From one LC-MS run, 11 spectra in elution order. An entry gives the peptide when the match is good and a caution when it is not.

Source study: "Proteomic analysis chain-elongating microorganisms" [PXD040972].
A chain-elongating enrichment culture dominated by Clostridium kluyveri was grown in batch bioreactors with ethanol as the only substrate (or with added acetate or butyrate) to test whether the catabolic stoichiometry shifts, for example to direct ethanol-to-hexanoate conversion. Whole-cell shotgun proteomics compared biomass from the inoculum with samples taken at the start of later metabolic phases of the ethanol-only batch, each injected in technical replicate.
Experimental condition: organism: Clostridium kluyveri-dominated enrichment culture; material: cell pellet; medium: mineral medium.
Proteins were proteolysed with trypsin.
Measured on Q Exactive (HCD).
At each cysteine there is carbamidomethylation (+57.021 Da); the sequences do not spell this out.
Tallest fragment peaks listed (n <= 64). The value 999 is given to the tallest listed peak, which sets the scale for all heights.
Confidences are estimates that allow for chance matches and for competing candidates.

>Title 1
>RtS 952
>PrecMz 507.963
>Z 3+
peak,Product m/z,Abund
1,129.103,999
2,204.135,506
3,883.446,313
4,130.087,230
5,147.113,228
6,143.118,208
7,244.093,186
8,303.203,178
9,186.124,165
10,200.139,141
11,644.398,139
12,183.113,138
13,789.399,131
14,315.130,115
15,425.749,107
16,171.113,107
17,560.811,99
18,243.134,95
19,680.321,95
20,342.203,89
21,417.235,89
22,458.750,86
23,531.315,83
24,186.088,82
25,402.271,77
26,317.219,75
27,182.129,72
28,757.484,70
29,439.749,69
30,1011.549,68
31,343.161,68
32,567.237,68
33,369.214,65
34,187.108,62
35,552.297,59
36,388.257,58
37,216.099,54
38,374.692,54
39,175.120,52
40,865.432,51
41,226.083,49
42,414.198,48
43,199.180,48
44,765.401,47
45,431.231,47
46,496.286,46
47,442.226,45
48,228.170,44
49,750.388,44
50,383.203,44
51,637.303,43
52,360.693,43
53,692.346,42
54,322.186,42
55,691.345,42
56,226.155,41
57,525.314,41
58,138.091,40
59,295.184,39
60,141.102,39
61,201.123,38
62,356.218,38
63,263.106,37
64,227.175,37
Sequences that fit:
- KKEQNHLIEVVGK (confidence 75%)
Identified fragments: b2++ (129.103) | y2 (204.135) | y1-NH3 (130.087) | y1 (147.113) | y3 (303.203) | y2-H2O (186.124) | y6 (644.398) | b9++ (560.811) | int. IE (243.134) | int. IEV (342.203) | y5 (531.315) | y4 (402.271) | y7 (757.484) | b7++ (439.749) | b3-NH3 (369.214) | y2-NH3 (187.108) | b9-NH3++ (552.297) | b6-NH3++ (374.692) | int. LI-CO (199.180) | b6 (765.401) | b7-NH3++ (431.231) | b8++ (496.286) | b6++ (383.203) | int. LIE (356.218) | int. LI (227.175)

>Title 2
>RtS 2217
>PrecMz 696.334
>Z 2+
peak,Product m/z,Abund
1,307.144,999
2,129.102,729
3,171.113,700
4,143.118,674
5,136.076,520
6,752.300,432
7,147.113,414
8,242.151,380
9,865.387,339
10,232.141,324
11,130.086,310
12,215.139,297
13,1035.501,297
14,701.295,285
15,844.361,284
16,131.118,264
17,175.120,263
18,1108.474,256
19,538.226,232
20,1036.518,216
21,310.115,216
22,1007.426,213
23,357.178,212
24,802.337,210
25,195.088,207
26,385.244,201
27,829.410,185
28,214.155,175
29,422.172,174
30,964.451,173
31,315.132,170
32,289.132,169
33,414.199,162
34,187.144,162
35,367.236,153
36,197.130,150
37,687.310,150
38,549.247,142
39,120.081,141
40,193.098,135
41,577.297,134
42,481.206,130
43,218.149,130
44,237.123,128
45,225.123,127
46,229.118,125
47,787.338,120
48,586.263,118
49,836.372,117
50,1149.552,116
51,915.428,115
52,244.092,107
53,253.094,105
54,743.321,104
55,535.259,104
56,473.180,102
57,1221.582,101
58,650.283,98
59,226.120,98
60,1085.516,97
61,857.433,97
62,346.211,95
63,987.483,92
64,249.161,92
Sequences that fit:
- AVITYGHDLN[Deamidated]CK (confidence 99%)
Identified fragments: y2 (307.144) | y1-H2O (129.102) | b2 (171.113) | a2 (143.118) | immonium Y (136.076) | y1 (147.113) | y1-NH3 (130.086) | y7 (844.361) | y9 (1108.474) | int. GHD (310.115) | y8 (1007.426) | b4 (385.244) | y3 (422.172) | y2-H2O (289.132) | b4-H2O (367.236) | int. HDLN[Deamidated] (481.206) | y6 (787.338) | y4 (535.259) | int. YGHD (473.180) | y5 (650.283)

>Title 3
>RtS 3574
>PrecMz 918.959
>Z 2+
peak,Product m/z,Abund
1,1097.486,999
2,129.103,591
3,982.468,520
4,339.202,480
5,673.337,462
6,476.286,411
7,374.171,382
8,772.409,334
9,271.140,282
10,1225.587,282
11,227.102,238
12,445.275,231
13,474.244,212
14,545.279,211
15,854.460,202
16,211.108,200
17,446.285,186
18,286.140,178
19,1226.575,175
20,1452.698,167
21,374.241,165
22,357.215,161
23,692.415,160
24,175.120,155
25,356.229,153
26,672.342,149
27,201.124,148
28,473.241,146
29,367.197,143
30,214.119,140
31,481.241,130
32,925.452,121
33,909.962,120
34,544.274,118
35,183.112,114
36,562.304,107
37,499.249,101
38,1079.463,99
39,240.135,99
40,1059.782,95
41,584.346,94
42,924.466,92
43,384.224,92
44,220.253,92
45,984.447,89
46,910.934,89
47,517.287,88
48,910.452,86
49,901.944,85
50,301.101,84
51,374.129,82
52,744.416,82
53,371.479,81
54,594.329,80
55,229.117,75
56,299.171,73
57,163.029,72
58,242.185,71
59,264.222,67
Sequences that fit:
- EVGVNLKN[Deamidated]GYNGDLTSR (confidence 99%)
Identified fragments: y10 (1097.486) | y9 (982.468) | y4 (476.286) | int. GVN (271.140) | y11 (1225.587) | b2-H2O (211.108) | b3 (286.140) | y13 (1452.698) | int. LKN[Deamidated] (357.215) | y1 (175.120) | int. NLK (356.229) | a2 (201.124) | b4-H2O (367.197) | b5-H2O (481.241) | y8 (925.452) | parent-H2O++ (909.962) | b5 (499.249) | y10-H2O (1079.463) | int. GVNL (384.224) | parent-NH3++ (910.452) | b6-H2O (594.329) | b2 (229.117)

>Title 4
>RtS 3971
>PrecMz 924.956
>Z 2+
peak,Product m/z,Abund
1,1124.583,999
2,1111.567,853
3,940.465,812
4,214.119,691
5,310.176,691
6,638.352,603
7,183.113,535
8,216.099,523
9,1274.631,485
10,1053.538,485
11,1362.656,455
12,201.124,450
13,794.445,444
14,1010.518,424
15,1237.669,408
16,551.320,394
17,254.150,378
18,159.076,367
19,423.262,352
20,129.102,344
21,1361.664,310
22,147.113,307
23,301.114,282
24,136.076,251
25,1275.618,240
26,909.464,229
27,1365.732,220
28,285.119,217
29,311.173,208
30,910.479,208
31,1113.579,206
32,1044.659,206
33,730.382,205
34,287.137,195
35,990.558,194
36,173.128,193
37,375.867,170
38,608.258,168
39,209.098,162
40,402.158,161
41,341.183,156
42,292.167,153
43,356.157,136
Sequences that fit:
- ISASQSYTTDGVSGAIYK isolated at M+1 (confidence 99%)
Identified fragments: y11 (1111.567) | y2 (310.176) | y6 (638.352) | b2-H2O (183.113) | int. SQ (216.099) | y12 (1274.631) | y13 M+1 (1362.656) | b2 (201.124) | y8 (794.445) | y10 (1010.518) | y5 (551.320) | b3-H2O (254.150) | int. SA (159.076) | y3 (423.262) | y1-H2O (129.102) | y13 (1361.664) | y1 (147.113) | immonium Y (136.076) | y9 (909.464) | int. ASQ (287.137) | a2 (173.128) | b4-H2O (341.183) | y2-H2O (292.167)

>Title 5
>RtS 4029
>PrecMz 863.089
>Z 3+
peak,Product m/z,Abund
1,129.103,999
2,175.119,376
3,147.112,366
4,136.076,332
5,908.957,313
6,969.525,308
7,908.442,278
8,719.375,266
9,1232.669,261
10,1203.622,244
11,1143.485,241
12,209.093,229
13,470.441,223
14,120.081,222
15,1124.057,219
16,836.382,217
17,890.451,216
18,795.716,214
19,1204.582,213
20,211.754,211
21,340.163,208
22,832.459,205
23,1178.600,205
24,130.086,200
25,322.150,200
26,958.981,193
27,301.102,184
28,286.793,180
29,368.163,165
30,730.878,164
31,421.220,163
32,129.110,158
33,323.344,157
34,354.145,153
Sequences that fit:
- TTHSELTPEEKEFSHIESNTIR isolated at M+2 (confidence 90%)
Identified fragments: y1 (175.119) | y8 (969.525) | y15++ (908.442) | y6 (719.375) | y10 (1203.622) | immonium F (120.081) | b3 (340.163) | y7 (832.459) | b3-H2O (322.150) | y16++ (958.981) | y12++ (730.878) | int. HSE (354.145)

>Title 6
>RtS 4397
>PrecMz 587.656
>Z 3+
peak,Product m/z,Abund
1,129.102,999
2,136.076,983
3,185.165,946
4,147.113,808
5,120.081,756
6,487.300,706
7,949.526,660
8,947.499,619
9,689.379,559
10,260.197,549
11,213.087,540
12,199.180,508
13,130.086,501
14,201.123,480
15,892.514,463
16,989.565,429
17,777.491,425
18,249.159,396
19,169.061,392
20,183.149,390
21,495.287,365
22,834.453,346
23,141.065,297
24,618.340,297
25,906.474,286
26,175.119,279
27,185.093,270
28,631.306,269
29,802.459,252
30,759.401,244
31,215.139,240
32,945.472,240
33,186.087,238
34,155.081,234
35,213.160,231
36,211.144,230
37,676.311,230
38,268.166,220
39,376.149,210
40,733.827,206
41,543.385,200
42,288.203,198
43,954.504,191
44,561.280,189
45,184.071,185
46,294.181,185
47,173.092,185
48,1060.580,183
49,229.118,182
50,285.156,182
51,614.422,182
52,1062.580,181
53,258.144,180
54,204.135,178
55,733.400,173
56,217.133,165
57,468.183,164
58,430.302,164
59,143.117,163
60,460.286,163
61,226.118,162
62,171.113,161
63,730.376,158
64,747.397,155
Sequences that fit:
- VIEGQNGLFIAMPSRK isolated at M+1 (confidence 85%)
Identified fragments: y1-H2O (129.102) | a2 (185.165) | y1 (147.113) | immonium F (120.081) | y4 (487.300) | y8 (949.526) | y6 (689.379) | y1-NH3 (130.086) | y5 (618.340) | y7 (802.459) | b2 (213.160) | int. NGL (285.156)

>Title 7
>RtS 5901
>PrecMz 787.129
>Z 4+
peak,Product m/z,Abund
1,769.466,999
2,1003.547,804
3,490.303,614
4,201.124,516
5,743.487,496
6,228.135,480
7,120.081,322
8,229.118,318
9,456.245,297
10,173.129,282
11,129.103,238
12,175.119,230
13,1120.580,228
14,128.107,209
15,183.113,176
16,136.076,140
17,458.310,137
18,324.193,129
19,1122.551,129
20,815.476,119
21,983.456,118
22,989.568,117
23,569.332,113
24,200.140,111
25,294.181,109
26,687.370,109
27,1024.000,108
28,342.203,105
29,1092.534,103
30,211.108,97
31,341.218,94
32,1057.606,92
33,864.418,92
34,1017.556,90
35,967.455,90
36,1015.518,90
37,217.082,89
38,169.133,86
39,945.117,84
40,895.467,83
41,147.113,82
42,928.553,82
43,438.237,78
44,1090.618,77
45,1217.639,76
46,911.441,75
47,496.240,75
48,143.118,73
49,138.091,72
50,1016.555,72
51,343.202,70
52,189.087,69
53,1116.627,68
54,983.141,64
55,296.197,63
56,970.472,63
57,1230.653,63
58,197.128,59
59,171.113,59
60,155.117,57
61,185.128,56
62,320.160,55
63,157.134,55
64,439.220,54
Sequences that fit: not identified

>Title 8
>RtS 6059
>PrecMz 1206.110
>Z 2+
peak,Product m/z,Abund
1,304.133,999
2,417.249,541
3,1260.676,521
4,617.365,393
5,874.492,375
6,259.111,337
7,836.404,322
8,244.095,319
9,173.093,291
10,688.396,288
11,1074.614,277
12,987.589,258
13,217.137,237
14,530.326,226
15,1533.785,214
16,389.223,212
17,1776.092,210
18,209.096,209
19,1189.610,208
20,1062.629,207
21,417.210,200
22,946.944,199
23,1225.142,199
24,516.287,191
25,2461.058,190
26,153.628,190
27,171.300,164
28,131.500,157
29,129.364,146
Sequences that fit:
- TAMLVNGQDGYADSLSVASIAAQK isolated at M+1 (confidence 80%)
- TAMLVN[Deamidated]GQDGYADSLSVASIAAQK (confidence 10%)
The 1 Da shift has two readings: isotope or deamidation.
Identified fragments (best match): b3 (304.133) | y4 (417.249) | y13 (1260.676) | y6 (617.365) | y9 (874.492) | int. QD (244.095) | b2 (173.093) | y7 (688.396) | y11 (1074.614) | y10 (987.589) | y5 (530.326) | a4 (389.223) | b4 (417.210) | b5 (516.287)

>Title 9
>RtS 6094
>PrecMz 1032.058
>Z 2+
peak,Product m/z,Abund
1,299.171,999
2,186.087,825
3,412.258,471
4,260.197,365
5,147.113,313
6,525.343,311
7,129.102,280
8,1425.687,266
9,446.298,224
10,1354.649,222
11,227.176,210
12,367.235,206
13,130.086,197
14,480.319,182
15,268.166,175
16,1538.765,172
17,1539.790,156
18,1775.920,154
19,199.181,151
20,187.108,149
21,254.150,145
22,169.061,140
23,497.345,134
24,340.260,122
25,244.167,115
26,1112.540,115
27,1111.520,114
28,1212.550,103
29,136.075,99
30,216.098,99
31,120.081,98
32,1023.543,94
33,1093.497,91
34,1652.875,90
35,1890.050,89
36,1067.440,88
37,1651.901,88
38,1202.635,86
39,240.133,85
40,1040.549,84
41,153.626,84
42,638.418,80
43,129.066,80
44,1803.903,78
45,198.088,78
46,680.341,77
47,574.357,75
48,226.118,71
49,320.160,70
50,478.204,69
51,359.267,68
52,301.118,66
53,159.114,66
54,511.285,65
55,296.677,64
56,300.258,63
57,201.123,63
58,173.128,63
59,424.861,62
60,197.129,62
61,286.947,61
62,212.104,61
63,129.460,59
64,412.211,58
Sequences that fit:
- GQILLLANNNESSIQSVIK, carrying a sodium ion in place of a proton (+21.982 Da) at an undetermined site (confidence 90%)
Identified fragments: b3 (299.171) | b2 (186.087) | b4 (412.258) | y2 (260.197) | y1 (147.113) | b5 (525.343) | y1-H2O (129.102) | y13 (1425.687) | y4 (446.298) | y12 (1354.649) | int. IL (227.176) | y1-NH3 (130.086) | y14 (1538.765) | a17 (1775.920) | int. IL-CO (199.181) | int. SV (187.108) | b2-NH3 (169.061) | a5 (497.345) | int. ILL (340.260) | int. QS (216.098) | parent-NH3++ (1023.543) | b11 (1202.635) | b6 (638.418) | b17 (1803.903) | int. QS-H2O (198.088) | y5 (574.357) | y3 (359.267) | int. SV-CO (159.114) | int. SI (201.123) | int. SI-CO (173.128)

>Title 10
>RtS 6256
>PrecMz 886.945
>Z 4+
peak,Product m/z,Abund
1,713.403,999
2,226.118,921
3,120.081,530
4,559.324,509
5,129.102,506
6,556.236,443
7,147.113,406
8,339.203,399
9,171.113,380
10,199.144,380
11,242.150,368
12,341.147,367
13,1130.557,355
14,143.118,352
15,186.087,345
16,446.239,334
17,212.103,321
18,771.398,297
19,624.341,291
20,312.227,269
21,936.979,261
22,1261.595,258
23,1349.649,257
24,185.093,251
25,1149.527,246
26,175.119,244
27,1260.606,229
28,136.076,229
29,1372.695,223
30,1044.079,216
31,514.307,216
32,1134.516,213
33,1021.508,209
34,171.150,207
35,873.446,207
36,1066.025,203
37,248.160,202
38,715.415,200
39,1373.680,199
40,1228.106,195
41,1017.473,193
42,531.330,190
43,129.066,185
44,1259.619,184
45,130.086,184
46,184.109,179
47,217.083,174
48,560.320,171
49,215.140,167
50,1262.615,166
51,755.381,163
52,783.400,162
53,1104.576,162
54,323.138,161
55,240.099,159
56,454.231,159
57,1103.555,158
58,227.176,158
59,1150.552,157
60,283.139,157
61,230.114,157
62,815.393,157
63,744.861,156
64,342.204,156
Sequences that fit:
- LGAFGLTEPNAGTDAAGQQTTAVLEGDHYVLNGQK isolated at M+1 (confidence 85%)
Identified fragments: immonium F (120.081) | b6 (559.324) | y1-H2O (129.102) | int. PNAGTD (556.236) | y1 (147.113) | b2 (171.113) | b3 (242.150) | int. EPN (341.147) | y10 (1130.557) | a2 (143.118) | b5 (446.239) | int. AGT-H2O (212.103) | b8-H2O (771.398) | y17++ (936.979) | immonium Y (136.076) | y12 (1372.695) | y24-H2O++ (1228.106) | a6 (531.330) | y1-NH3 (130.086) | int. EPN-H2O (323.138) | int. PNA (283.139) | int. AGT (230.114) | int. VLE (342.204)

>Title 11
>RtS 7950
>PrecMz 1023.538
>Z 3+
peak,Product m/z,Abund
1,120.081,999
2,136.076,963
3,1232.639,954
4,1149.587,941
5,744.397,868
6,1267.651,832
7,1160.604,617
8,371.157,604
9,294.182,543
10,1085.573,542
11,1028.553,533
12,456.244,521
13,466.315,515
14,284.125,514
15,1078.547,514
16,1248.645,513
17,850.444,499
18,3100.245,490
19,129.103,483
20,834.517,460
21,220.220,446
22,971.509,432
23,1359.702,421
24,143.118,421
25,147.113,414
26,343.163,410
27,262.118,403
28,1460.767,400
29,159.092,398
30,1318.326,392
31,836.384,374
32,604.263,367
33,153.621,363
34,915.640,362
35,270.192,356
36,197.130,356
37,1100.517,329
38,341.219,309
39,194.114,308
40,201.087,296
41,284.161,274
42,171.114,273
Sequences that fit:
- RLPVTGPICSADLGGLDIFNNISSYLFK isolated at M+1 (confidence 90%)
Identified fragments: immonium F (120.081) | immonium Y (136.076) | y10 (1232.639) | y6 (744.397) | b12 (1267.651) | y2 (294.182) | y9 (1085.573) | b4 (466.315) | y1-H2O (129.103) | b8 (834.517) | y8 (971.509) | y1 (147.113) | int. DLGG (343.163) | y12 (1460.767) | b2 (270.192) | int. LGGL (341.219)